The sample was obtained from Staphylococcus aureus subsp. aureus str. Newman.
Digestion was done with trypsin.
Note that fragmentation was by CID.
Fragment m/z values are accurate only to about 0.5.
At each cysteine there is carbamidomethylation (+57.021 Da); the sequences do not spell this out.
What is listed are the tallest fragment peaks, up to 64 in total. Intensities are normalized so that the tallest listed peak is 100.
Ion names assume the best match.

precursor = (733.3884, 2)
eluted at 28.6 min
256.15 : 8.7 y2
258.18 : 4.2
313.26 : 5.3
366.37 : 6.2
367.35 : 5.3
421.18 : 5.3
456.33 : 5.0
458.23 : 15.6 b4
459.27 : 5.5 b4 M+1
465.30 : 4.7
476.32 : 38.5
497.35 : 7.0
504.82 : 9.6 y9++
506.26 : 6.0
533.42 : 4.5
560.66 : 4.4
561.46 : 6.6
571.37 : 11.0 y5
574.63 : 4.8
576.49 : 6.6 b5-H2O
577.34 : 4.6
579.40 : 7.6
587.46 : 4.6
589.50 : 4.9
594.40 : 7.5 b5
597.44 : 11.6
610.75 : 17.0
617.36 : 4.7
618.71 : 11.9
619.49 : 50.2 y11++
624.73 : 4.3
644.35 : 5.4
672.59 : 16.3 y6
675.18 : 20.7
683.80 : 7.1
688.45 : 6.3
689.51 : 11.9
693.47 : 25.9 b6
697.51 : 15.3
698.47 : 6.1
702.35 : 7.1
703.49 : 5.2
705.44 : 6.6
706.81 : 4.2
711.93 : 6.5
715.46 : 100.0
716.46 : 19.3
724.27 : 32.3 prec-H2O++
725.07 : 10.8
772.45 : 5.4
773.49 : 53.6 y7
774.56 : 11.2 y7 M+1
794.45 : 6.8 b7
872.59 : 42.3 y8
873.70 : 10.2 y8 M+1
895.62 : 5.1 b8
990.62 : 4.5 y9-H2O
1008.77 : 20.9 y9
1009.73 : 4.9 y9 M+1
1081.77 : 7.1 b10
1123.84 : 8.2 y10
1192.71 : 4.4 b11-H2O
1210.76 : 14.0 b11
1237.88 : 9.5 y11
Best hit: VENDK[+8.0142]VTTSVETK[+8.0142]
Assignment confidence: 0.99
Modifications: a heavy SILAC label on K5 and a heavy SILAC label on K13
Elemental formula: C48[13C]12H104N12[15N]4O25
Explained intensity: 48%
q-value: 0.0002
Protein's organism: Staphylococcus aureus
Measured neutral mass: 1464.762 Da